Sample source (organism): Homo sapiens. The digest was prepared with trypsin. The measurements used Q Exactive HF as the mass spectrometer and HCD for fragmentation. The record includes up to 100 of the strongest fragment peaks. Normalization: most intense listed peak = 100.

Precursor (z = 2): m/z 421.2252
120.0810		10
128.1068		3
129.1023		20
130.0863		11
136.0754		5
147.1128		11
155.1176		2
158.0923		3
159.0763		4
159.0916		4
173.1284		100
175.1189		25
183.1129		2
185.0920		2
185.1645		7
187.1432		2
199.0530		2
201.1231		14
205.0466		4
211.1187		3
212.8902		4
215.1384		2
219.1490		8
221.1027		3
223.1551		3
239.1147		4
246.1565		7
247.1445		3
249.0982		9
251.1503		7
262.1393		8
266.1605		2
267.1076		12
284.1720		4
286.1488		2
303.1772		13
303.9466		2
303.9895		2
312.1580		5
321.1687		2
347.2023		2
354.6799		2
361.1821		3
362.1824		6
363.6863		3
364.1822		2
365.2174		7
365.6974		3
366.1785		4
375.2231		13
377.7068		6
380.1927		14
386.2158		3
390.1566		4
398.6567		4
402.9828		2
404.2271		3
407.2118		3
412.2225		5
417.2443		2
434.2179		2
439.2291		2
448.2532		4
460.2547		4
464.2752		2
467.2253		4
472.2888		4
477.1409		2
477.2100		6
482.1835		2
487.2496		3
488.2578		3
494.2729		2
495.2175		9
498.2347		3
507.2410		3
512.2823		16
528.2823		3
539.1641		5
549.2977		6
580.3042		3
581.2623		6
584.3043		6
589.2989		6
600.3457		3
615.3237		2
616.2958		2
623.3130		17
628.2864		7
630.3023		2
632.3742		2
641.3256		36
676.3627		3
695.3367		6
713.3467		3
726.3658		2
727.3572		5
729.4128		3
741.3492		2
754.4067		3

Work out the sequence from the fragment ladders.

The neutral mass calculated from the precursor m/z 421.2252 and charge 2+ is 840.436 Da.

y ladder from the C-terminus, baseline water + proton = 19.018:
y1 147.1128: +128.0950 = K
y2 262.1393: +115.0265 = D
y3 375.2231: +113.0838 = L/I
y4 512.2823: +137.0592 = H
y5 641.3256: +129.0433 = E
y6 754.4067: +113.0811 = L/I
Whole peptide (MH+) minus the last y ion: 87.04 = S

With a proton (1.007) as the starting point, the b ladder from the N-terminus reads:
b2 201.1231: +200.1158 = perhaps L/I + S, or T + V (order unknown)
b4 467.2253: +266.1022 = perhaps E + H (order unknown)
b5 580.3042: +113.0789 = L/I
b6 695.3367: +115.0325 = D
Mass difference, last b ion to MH+ minus H2O: 128.10 = K

This spectrum was matched to SIEHLDK, which has a computed mass of 840.434 Da. The steps do not tell L from I, so the letters chosen there are not shown by the ladders.

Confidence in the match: almost certain
Fragment assignments: 147.11 is y1 | 262.14 is y2 | 375.22 is y3 | 512.28 is y4 | 641.33 is y5 | 321.17 is y5(2+) | 754.41 is y6 | 377.71 is y6(2+) | 201.12 is b2 | 467.23 is b4 | 580.30 is b5 | 695.34 is b6 | 129.10 is y1-H2O | 130.09 is y1-NH3 | 494.27 is y4-H2O | 623.31 is y5-H2O | 183.11 is b2-H2O | 312.16 is b3-H2O | 173.13 is a2 | 439.23 is a4 | 412.22 is prec-H2O(2+) | 223.16 is internal HL-CO | 239.11 is internal EH-CO | 249.10 is internal EH-H2O | 251.15 is internal HL | 267.11 is internal EH | 362.18 is internal IEH-H2O | 366.18 is internal HLD | 380.19 is internal IEH | 495.22 is internal EHLD